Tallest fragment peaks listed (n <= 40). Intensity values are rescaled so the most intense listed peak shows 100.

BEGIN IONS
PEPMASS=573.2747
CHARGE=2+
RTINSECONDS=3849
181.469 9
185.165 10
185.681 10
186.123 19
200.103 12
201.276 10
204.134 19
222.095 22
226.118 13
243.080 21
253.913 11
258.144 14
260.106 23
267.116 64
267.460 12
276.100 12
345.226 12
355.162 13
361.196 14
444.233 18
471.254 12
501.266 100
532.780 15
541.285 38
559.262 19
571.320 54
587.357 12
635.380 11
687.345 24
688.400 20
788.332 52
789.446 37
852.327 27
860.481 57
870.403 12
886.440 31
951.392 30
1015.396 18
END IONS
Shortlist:
#1 MQAQWPQEK: high
Elemental formula: C50H76N14O15S; Theoretical neutral mass: 1144.5335 Da; Precursor error: +1.1 ppm; Source protein: Dephospho-CoA kinase (coaE, Q8KD46); Location: 166-174; Organism: Chlorobaculum tepidum; Precursor neutral mass: 1144.535 Da; Order taken from the database: M1-Q2, A3-Q4, P6-K9
Peak annotations: y4 = 501.27, y5 = 687.35, y7 = 886.44, b2 = 260.11, y2-H2O = 258.14, b2-NH3 = 243.08, int PQE = 355.16

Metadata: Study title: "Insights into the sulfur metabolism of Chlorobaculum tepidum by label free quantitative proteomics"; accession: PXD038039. Sample origin: Chlorobaculum tepidum TLS. Digest: trypsin. Dissociation method: HCD.